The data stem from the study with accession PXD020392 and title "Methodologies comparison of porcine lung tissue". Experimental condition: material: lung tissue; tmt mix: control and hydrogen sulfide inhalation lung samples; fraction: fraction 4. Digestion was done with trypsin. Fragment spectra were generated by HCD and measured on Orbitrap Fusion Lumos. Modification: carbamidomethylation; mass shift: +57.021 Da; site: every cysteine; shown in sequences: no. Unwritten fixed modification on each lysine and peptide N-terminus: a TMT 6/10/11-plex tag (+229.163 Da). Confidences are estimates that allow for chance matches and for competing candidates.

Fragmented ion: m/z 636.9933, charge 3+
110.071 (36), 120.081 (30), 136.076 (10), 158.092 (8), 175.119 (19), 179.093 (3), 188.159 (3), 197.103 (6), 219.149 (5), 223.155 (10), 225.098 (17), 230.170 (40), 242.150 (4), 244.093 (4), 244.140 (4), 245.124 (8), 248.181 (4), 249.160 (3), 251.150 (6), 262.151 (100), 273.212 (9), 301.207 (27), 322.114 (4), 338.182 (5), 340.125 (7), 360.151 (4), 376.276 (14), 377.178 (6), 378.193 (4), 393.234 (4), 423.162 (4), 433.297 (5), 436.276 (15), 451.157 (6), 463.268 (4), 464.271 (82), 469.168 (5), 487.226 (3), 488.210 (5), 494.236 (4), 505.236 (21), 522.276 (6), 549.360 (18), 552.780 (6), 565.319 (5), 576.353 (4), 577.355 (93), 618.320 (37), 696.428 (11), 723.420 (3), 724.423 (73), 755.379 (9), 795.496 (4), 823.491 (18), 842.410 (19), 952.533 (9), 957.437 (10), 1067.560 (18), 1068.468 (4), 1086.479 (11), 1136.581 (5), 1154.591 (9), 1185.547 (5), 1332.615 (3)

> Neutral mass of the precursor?
Neutral mass: 1907.958 Da; formula: (m/z − 1.00728) × 3.

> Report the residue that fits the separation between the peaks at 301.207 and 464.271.
The spacing comes out at 163.064. That corresponds to tyrosine (Y), residue mass 163.063.

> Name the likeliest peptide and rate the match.
AYIFVEDSHIQDSR (99%)

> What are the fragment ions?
{"H immonium": 110.071, "F immonium": 120.081, "Y immonium": 136.076, "y1-NH3": 158.092, "y1": 175.119, "int SH-CO": 197.103, "int HI-CO": 223.155, "int SH": 225.098, "cleaved tag": 230.170, "int IQ": 242.150, "int QD": 244.093, "y2-H2O": 244.140, "y2-NH3": 245.124, "int HI": 251.150, "y2": 262.151, "a1": 273.212, "b1": 301.207, "int DSH-H2O": 322.114, "int SHI": 338.182, "int DSH": 340.125, "y3-NH3": 360.151, "y3": 377.178, "y6²⁺": 378.193, "a2": 436.276, "b2": 464.271, "int EDSH": 469.168, "y4-H2O": 487.226, "y4-NH3": 488.210, "int HIQD": 494.236, "y4": 505.236, "a3": 549.360, "b3": 577.355, "y5": 618.320, "a4": 696.428, "b4": 724.423, "y6": 755.379, "a5": 795.496, "b5": 823.491, "y7": 842.410, "b6": 952.533, "y8": 957.437, "b7": 1067.560, "y9-H2O": 1068.468, "y9": 1086.479, "b8-H2O": 1136.581, "b8": 1154.591, "y10": 1185.547, "y11": 1332.615}

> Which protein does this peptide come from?
PZP alpha-2-macroglobulin like (PZP, A0A8D0PV72), residues 1105 to 1118 (shared; other genes: 43).

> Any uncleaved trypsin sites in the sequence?
There are none.

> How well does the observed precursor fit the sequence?
The calculated m/z is 636.9933, so the error is 0.0 ppm.

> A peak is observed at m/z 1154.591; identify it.
The ion b8 gives the peak at m/z 1154.591; it corresponds to the first 8 residues (AYIFVEDS), charge 1+.